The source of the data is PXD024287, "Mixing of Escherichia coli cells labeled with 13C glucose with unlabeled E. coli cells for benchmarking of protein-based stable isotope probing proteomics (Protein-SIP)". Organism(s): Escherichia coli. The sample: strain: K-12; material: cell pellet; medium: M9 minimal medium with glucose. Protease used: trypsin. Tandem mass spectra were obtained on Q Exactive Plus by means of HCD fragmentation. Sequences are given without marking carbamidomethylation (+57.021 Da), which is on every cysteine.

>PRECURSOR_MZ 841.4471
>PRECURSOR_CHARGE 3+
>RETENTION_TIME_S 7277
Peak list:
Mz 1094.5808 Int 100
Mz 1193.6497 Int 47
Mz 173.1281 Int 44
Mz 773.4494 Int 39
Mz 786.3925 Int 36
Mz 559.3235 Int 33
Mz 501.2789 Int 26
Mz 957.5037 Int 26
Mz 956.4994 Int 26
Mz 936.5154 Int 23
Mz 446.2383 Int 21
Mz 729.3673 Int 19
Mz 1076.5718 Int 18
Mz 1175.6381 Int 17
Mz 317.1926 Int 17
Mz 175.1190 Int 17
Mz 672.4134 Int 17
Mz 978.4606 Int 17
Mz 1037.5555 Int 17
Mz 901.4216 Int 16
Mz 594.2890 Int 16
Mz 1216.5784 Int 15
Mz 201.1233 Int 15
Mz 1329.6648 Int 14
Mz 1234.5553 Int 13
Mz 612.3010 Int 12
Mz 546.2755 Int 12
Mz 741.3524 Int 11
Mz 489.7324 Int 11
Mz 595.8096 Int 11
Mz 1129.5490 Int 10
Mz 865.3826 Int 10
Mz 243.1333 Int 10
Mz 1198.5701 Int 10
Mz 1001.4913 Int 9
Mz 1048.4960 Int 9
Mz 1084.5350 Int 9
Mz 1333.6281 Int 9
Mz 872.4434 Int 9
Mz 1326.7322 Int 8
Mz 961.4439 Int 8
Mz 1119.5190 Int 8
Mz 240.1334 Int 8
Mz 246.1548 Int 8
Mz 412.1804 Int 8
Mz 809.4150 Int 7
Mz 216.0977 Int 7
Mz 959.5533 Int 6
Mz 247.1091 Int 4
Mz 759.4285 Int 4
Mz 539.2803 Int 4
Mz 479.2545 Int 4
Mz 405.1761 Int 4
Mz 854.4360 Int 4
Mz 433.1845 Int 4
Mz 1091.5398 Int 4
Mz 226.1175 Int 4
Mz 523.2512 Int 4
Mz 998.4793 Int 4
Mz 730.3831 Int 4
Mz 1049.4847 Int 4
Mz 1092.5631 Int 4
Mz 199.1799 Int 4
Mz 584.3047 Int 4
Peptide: SIDGPAAFIETNIVGTYTLLEAAR
Probability: 0.90
Modifications: none; Molecular formula: C113H180N28O37; Monoisotopic mass: 2521.3064 Da; Precursor mass error: +5.2 ppm; Matched intensity: 63%; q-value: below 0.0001; Taxon: Escherichia coli
Peaks accounted for: 175.1190 (y1); 246.1548 (y2); 317.1926 (y3); 446.2383 (y4); 559.3235 (y5); 672.4134 (y6); 773.4494 (y7); 936.5154 (y8); 1037.5555 (y9); 1094.5808 (y10); 1193.6497 (y11); 201.1233 (b2); 612.3010 (b7); 872.4434 (b9); 1001.4913 (b10); 1216.5784 (b12); 1329.6648 (b13); 1076.5718 (y10-H2O); 539.2803 (y10-NH3 2+); 1175.6381 (y11-H2O); 523.2512 (b6-H2O); 594.2890 (b7-H2O); 741.3524 (b8-H2O); 854.4360 (b9-H2O); 1084.5350 (b11-H2O); 1198.5701 (b12-H2O); 173.1281 (a2); 584.3047 (a7); 216.0977 (internal TN); 226.1175 (internal GPA); 240.1334 (internal PAA); 243.1333 (internal IE)